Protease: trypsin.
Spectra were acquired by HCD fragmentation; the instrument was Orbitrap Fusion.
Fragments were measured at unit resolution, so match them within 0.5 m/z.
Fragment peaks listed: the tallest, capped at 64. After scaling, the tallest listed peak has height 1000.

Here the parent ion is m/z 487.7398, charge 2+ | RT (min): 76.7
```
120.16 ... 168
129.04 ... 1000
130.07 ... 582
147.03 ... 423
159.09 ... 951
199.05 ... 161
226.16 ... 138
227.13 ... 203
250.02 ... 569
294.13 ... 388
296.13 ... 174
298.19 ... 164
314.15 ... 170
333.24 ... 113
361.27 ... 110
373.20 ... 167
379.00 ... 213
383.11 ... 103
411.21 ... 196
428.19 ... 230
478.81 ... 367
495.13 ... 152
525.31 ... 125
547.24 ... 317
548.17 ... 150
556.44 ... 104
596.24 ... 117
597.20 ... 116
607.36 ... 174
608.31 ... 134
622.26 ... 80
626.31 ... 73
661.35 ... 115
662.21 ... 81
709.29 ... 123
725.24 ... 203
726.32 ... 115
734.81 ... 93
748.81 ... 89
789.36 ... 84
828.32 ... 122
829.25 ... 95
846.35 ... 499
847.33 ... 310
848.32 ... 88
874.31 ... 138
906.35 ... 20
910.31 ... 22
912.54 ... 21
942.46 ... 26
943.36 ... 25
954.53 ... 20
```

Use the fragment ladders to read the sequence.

Precursor at m/z 487.7398 and 2+, hence neutral mass 973.465 Da.

y ladder from the C-terminus, baseline water + proton = 19.018:
y1 147.03: +128.01 = K/Q
y2 250.02: +102.99 = C
y3 379.00: +128.98 = E
y5 547.24: +168.24 = a mass that would fit A + P
y6 661.35: +114.11 = N
y7 789.36: +128.01 = K/Q
y8 846.35: +56.99 = G
MH+ exceeds the last y ion by 128.12, corresponding to K/Q

b ladder as read from the N-terminus, with a proton (1.007) as the base:
b(n) 314.15: +313.14 = a stretch of undetermined residues
b(n) 428.19: +114.04 = N
b(n) 525.31: +97.12 = P
b(n) 596.24: +70.93 = A
b(n) 725.24: +129.00 = E
b(n) 828.32: +103.08 = C
Subtract the last b ion from the whole peptide (MH+, less water): 128.14 = K/Q

Sequence matched: KGQNPAECK (theoretical mass 973.465 Da). The masses do not tell K from Q, so that choice is not read from the ladders.

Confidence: 0.99
Labelled peaks: {"y1 +K": 147.03, "y2 +C": 250.02, "y3 +E": 379.00, "y5 +PA": 547.24, "y6 +N": 661.35, "y7 +Q": 789.36, "y8 +G": 846.35, "b3 +KGQ": 314.15, "b4 +N": 428.19, "b5 +P": 525.31, "b6 +A": 596.24, "b7 +E": 725.24, "b8 +C": 828.32, "y1-H2O": 129.04, "b3-H2O": 296.13, "b4-NH3": 411.21, "precursor-H2O^2": 478.81, "y5 iso1": 548.17, "b7 iso1": 726.32, "y8 iso1": 847.33}